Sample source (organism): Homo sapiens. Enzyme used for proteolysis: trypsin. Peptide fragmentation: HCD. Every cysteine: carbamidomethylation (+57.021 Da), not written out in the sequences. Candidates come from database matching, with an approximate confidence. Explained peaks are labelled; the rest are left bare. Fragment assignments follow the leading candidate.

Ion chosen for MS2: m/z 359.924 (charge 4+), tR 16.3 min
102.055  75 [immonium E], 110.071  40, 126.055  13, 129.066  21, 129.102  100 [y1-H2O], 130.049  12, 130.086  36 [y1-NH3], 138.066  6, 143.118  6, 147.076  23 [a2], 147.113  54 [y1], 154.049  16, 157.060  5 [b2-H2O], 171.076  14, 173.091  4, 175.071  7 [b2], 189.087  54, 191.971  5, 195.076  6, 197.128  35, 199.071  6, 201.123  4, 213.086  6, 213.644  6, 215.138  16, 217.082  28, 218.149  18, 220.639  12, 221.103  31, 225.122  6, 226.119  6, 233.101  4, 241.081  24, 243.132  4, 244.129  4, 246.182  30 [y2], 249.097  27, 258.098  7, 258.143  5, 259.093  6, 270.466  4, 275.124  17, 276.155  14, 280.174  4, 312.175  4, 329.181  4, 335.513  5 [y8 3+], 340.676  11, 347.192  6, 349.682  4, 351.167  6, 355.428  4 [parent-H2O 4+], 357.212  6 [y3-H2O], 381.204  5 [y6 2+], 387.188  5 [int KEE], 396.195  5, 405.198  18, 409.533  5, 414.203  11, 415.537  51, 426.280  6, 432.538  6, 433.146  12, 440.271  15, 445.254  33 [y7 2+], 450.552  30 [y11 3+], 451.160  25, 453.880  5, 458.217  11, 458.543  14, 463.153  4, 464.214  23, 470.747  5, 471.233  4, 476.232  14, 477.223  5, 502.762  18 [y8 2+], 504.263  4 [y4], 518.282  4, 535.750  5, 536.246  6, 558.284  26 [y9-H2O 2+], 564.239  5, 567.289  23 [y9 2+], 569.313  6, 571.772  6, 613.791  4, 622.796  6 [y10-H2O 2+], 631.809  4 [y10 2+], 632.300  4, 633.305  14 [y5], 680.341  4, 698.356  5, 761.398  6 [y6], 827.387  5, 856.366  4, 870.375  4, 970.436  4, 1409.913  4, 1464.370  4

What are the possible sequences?
SSEEDKKEEEVK
Certainty: firm, 99%

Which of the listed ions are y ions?
y1, y2, y4, y5, y6, y7, y8, y9, y10 and y11.

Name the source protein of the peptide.
General vesicular transport factor p115 (USO1, O60763), residues 631 to 642.